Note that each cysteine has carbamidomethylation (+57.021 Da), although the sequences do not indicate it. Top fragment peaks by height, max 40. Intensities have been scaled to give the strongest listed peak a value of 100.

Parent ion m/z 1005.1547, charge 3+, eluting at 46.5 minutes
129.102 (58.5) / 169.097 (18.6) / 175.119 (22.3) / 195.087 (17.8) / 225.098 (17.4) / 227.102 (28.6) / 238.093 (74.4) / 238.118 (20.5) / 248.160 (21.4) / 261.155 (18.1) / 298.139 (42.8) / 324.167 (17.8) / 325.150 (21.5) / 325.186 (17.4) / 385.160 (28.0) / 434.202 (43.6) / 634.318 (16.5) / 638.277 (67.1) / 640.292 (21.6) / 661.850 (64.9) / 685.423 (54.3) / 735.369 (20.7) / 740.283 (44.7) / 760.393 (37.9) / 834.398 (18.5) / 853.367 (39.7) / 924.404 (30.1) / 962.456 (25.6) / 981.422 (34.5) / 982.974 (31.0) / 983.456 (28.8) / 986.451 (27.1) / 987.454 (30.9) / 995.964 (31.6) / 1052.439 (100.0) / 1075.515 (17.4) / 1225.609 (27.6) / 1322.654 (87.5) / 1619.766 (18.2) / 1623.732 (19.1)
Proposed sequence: SHVEDGDIAGAPASSPEAPPAEQDPVQLKT
Confidence: 90%
Not ruled out: none close
Modified residues: none
Precursor error: +3.7 ppm
Share of listed intensity explained: 33%
Residues the ladder does not order: S1-H2, E4-D7, A11-A18, P19-D24, P25-L28, K29-T30
Peak assignments:
248.16  y2
685.42  y6
661.85  y12^2
225.10  b2
324.17  b3
740.28  b7
853.37  b8
924.40  b9
981.42  b10
298.14  internal PEA
325.19  internal PVQ
638.28  internal PPAEQD

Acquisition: organism=Homo sapiens. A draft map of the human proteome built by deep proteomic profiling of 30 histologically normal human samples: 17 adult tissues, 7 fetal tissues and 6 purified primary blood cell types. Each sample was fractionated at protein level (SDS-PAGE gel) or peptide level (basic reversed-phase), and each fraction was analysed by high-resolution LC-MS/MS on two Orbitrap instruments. Experimental condition: clinical group: histologically normal; time: fetal; material: liver; extract: basic reversed-phase peptide fractionation; method: basic reversed-phase fractionation, LTQ Orbitrap Elite; fraction: 07. Fragmented by HCD.